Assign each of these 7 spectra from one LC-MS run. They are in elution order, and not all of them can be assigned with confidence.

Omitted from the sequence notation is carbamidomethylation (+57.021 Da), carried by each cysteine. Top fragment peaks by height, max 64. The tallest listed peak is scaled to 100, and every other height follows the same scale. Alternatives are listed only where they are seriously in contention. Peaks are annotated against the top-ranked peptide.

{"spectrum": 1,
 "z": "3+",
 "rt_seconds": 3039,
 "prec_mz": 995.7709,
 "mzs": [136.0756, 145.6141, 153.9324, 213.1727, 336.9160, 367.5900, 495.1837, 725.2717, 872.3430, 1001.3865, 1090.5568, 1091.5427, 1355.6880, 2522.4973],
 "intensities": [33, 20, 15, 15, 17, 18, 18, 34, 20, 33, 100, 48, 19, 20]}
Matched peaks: 136.0756 -> imm Y | 495.1837 -> b4 | 725.2717 -> b6 | 872.3430 -> b7 | 1001.3865 -> b8 | 1090.5568 -> y9
Peptide call: [Acetyl]-ADEHETFESADAGASATYPMQCSALRK (uncertain)
Measured neutral mass: 2984.291 Da

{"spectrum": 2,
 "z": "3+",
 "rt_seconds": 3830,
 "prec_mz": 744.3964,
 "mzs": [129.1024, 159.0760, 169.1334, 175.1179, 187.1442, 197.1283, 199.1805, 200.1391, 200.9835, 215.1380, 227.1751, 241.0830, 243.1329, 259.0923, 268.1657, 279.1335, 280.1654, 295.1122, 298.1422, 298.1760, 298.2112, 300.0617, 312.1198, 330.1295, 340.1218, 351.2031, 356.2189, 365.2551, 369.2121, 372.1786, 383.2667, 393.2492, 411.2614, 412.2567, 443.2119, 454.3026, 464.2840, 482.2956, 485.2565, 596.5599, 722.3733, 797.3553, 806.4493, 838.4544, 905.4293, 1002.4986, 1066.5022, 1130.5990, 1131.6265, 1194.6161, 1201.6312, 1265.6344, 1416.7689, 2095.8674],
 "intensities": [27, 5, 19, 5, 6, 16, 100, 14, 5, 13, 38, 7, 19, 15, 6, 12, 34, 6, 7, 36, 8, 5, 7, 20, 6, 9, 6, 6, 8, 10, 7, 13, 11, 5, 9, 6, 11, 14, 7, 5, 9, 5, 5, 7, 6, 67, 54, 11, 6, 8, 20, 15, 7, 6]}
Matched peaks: 175.1179 -> y1 | 199.1805 -> a2 | 227.1751 -> b2 | 268.1657 -> int APV | 280.1654 -> int PVT-H2O | 298.1422 -> int EAP | 298.1760 -> int PVT | 312.1198 -> int EEA-H2O | 330.1295 -> int EEA | 356.2189 -> b3 | 369.2121 -> int APVT | 372.1786 -> int IEE | 411.2614 -> int PVTI | 443.2119 -> int IEEA | 482.2956 -> int PVTIA | 485.2565 -> b4 | 797.3553 -> y6 | 806.4493 -> y15-CH4SO^2 | 838.4544 -> y15^2 | 1002.4986 -> y9-CH4SO | 1066.5022 -> y9 | 1130.5990 -> y10-CH4SO | 1194.6161 -> y10 | 1201.6312 -> y11-CH4SO | 1265.6344 -> y11
Peptide call: IIEEAPVTIAKPATFQAM[Oxidation]ER (probable)
Modifications: oxidation on M18
Mass error: +0.3 ppm
Share of listed intensity explained: 65%
Backbone bonds with an ion: 9 of 19
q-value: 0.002
Protein's organism: Aspergillus fumigatus
Measured neutral mass: 2230.167 Da

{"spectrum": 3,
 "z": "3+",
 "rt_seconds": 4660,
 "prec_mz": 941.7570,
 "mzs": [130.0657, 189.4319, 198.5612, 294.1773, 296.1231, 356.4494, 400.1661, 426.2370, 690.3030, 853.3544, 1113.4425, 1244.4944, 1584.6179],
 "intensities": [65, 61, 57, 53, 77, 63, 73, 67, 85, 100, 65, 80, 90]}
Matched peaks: 690.3030 -> y6 | 853.3544 -> y7 | 1113.4425 -> y9 | 1244.4944 -> y10 | 1584.6179 -> y13
Peptide call: GGSWVVIDPTINPDQMEMYADEEAR (uncertain)
Measured neutral mass: 2822.249 Da

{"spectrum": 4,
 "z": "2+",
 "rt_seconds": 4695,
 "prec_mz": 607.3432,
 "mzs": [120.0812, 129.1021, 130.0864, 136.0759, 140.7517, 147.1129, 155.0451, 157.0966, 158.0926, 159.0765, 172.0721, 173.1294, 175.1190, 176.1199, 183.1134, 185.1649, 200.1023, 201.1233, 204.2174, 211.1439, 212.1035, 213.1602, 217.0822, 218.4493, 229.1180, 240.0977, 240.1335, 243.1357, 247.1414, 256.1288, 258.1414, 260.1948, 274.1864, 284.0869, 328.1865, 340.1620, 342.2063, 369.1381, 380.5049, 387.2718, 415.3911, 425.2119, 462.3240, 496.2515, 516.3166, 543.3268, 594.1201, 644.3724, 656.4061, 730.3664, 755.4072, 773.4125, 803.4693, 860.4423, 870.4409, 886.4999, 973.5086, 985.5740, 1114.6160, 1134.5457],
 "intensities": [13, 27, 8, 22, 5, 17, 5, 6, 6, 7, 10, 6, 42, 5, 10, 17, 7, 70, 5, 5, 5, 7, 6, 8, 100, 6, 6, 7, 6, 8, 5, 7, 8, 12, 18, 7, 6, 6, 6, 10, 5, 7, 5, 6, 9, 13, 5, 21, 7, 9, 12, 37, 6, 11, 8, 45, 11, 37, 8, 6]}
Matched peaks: 158.0926 -> y1-NH3 | 175.1190 -> y1 | 185.1649 -> int VL-CO | 201.1233 -> a2 | 213.1602 -> int VL | 229.1180 -> b2 | 243.1357 -> int LE | 274.1864 -> y2 | 328.1865 -> b3 | 387.2718 -> y3 | 516.3166 -> y4 | 644.3724 -> y5 | 755.4072 -> y6-H2O | 773.4125 -> y6 | 886.4999 -> y7 | 985.5740 -> y8 | 1114.6160 -> y9
Peptide call: VEVLEQELVR (secure)
Modifications: none
Mass error: +0.4 ppm
Share of listed intensity explained: 56%
Backbone bonds with an ion: 9 of 9
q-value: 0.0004
Protein's organism: Aspergillus fumigatus
Measured neutral mass: 1212.672 Da

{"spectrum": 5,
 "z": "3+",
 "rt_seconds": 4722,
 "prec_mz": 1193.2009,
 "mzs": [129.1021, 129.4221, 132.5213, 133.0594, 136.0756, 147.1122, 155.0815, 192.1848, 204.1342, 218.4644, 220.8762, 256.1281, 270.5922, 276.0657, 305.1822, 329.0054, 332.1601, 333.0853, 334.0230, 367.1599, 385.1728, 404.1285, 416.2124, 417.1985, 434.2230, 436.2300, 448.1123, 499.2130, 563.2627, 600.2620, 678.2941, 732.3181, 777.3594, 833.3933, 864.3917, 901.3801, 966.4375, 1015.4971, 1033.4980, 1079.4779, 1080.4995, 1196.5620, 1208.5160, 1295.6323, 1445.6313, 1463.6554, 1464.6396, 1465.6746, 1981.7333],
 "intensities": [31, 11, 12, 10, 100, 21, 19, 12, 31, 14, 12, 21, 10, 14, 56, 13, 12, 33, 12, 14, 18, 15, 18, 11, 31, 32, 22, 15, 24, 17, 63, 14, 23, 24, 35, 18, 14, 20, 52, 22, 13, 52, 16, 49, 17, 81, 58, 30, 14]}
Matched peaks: 129.1021 -> y1-H2O | 136.0756 -> imm Y | 147.1122 -> y1 | 155.0815 -> int PG | 204.1342 -> y2 | 256.1281 -> int PGT | 276.0657 -> int DC | 305.1822 -> y3 | 333.0853 -> int DCG | 385.1728 -> int PGTE | 416.2124 -> y4-H2O | 417.1985 -> b8^2 | 434.2230 -> y4 | 436.2300 -> b4 | 448.1123 -> int DCGD | 499.2130 -> int PGTEN | 563.2627 -> y5 | 600.2620 -> int PGTENT | 678.2941 -> y6 | 732.3181 -> y14^2 | 777.3594 -> y7 | 833.3933 -> b8 | 864.3917 -> y8 | 1015.4971 -> b10-H2O | 1033.4980 -> b10 | 1079.4779 -> y10 | 1196.5620 -> b11 | 1208.5160 -> y11 | 1295.6323 -> b12 | 1445.6313 -> y14-H2O | 1463.6554 -> y14
Peptide call: AINHPNADSLYVSTIDCGDAPGTENTSVDEETGK (probable)
Modifications: only the fixed ones
Mass error: +0.3 ppm
Share of listed intensity explained: 77%
Backbone bonds with an ion: 16 of 33
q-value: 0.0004
Protein's organism: Aspergillus fumigatus
Measured neutral mass: 3576.581 Da

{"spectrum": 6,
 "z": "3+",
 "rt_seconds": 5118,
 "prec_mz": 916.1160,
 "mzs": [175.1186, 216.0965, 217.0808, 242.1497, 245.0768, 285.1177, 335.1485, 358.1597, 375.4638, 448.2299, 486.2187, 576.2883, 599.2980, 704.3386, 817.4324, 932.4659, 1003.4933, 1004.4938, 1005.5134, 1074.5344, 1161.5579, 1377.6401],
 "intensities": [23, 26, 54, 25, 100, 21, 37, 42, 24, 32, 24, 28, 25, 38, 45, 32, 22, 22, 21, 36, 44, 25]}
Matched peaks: 175.1186 -> y1 | 216.0965 -> int SQ | 217.0808 -> a2 | 242.1497 -> int LQ | 245.0768 -> b2 | 335.1485 -> y2 | 358.1597 -> b3 | 448.2299 -> y3 | 486.2187 -> b4 | 576.2883 -> y4 | 599.2980 -> b5 | 704.3386 -> y5 | 817.4324 -> y6 | 932.4659 -> y7 | 1003.4933 -> y8 | 1004.4938 -> y8 isotope | 1074.5344 -> y9 | 1161.5579 -> y10
Peptide call: DELQLTGNSLEAVSQSAADIQQICR (secure)
Modifications: only the fixed ones
Mass error: +0.8 ppm
Share of listed intensity explained: 88%
Backbone bonds with an ion: 14 of 24
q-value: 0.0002
Protein's organism: Aspergillus fumigatus
Measured neutral mass: 2745.326 Da

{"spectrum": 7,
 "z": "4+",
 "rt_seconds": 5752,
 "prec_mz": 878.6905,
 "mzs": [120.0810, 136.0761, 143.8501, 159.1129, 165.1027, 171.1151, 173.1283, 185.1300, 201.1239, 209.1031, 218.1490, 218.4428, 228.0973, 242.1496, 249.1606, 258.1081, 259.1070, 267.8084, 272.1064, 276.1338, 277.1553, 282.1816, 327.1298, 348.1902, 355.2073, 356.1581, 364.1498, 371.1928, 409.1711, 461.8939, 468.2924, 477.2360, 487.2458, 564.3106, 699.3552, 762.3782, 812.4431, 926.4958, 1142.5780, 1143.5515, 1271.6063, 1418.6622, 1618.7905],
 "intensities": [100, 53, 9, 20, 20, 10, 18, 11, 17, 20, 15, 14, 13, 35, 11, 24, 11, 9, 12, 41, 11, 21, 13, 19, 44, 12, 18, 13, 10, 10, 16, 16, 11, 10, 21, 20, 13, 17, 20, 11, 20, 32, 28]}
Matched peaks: 120.0810 -> imm F | 136.0761 -> imm Y | 185.1300 -> int AI | 201.1239 -> y2-NH3 | 209.1031 -> int HA | 218.1490 -> y2 | 242.1496 -> int LQ | 249.1606 -> int YL-CO | 258.1081 -> int QE | 259.1070 -> b2-NH3 | 276.1338 -> b2 | 277.1553 -> int YL | 348.1902 -> int AYL | 355.2073 -> y3 | 364.1498 -> int EAY | 371.1928 -> int LQE | 468.2924 -> y4 | 477.2360 -> int EAYL | 699.3552 -> y6 | 762.3782 -> b8 | 812.4431 -> y7 | 926.4958 -> y8 | 1142.5780 -> y10 | 1271.6063 -> y11 | 1418.6622 -> y12 | 1618.7905 -> y14
Peptide call: FQSSAIGALQESVEAYLVSLFEDTNLCAIHAK (probable)
Modifications: only the fixed ones
Mass error: -0.3 ppm
Share of listed intensity explained: 74%
Backbone bonds with an ion: 12 of 31
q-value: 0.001
Protein's organism: Aspergillus fumigatus
Measured neutral mass: 3510.733 Da

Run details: The sample was taken from Aspergillus fumigatus CEA10. Proteins were proteolysed with trypsin. Acquisition instrument: Q Exactive HF.